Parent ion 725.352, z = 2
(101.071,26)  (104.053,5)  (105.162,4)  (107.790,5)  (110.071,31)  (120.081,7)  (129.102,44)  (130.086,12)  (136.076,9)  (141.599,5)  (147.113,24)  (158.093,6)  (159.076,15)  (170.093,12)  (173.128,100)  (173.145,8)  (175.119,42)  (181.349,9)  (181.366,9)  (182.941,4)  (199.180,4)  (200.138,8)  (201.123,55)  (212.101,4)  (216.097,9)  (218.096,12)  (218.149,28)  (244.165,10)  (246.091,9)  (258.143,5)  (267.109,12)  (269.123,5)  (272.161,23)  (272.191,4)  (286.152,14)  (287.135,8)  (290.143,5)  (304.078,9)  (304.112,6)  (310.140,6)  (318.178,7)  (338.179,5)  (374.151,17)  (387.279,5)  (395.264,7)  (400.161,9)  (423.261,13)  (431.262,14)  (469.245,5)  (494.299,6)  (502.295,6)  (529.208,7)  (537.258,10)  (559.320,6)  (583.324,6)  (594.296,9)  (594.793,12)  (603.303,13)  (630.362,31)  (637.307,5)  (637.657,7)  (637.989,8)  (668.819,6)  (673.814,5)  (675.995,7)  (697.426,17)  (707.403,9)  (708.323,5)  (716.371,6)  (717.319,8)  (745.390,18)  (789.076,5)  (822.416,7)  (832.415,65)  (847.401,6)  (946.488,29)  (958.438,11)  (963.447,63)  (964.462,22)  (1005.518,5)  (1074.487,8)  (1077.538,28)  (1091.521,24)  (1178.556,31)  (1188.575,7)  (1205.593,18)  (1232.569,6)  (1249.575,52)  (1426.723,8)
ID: TVASQMSDAQLE[+14.0157]R, probability 90%
PTMs: methylation on E12 | Chemical formula: C58H100N18O23S | Theoretical neutral mass: 1448.6929 Da | Bond coverage: 11 of 12 | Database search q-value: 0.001 | Measured neutral mass: 1448.689 Da
Peak identities: 173.128 a2+ | 832.415 y7+ | 963.447 y8+ | 201.123 b2+ | 1249.575 y11+ | 175.119 y1+ | 1178.556 y10+ | 630.362 y5+ | 101.071 immonium Q | 1091.521 y9+ | 272.161 b3+ | 745.390 y6+ | 159.076 internal-AS | 431.262 y3+ | 244.165 a3+ | 537.258 y9-H2O++ | 216.097 internal-SQ | 1074.487 y9-NH3+ | 287.135 internal-ASQ | 318.178 y2+ | 559.320 y4+ | 1232.569 y11-NH3+ | 158.093 y1-NH3+ | 104.053 immonium M | 269.123 internal-ASQ-H2O | 469.245 b5-H2O+ | 258.143 internal-VAS

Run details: Sample source (organism): Maribacter sp. MAR_2009_72. Conditions of this sample: strain: MAR_2009_72 (DSM 29384); material: cells; medium: HaHa_100V with 0.3 g/L casamino acids; treatment: galactose; dose: 2 g/L; time: harvest at OD600 0.25. The digesting enzyme was trypsin. Instrument = Q Exactive HF; fragmentation = HCD.